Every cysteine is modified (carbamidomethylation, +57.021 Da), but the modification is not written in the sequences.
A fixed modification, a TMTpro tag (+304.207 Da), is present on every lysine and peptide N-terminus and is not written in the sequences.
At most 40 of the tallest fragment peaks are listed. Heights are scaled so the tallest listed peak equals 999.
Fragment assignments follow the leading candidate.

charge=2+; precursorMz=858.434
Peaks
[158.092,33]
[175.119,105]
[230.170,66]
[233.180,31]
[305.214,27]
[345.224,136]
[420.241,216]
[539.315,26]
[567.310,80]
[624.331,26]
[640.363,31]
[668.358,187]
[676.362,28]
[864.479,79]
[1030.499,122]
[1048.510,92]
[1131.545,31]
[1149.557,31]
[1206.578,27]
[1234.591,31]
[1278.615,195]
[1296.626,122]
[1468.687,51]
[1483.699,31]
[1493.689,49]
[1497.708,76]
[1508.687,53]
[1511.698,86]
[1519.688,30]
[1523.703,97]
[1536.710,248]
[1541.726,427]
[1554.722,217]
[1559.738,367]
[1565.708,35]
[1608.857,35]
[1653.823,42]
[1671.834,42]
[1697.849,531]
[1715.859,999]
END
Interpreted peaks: y1 +R 175.119, y3 +LG 345.224, y6 +TTE 676.362, y9 +P(ox)VC 1048.510, y10 +T 1149.557, y11 +F 1296.626, b1 +D 420.241, b2 +F 567.310, b3 +T 668.358, y1-NH3 158.092, y9-H2O 1030.499, y10-H2O 1131.545, y11-H2O 1278.615, a2 539.315, a3 640.363, precursor 1715.859, tag ion 305.214
Assignment: DFTP(ox)VCTTELGR (prob. 0.60)
Observed mass: 1714.853 Da

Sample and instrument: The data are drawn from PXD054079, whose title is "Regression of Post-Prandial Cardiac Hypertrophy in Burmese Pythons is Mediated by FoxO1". Origin (species): Python bivittatus. Sample details: material: heart ventricle tissue; mixed: pooled feeding timepoints (TMT multiplex). Digestion: trypsin. Acquired on Q Exactive HF-X. Peaks come from MaxQuant's processed lists, in which most multiply charged fragments are given as 1+.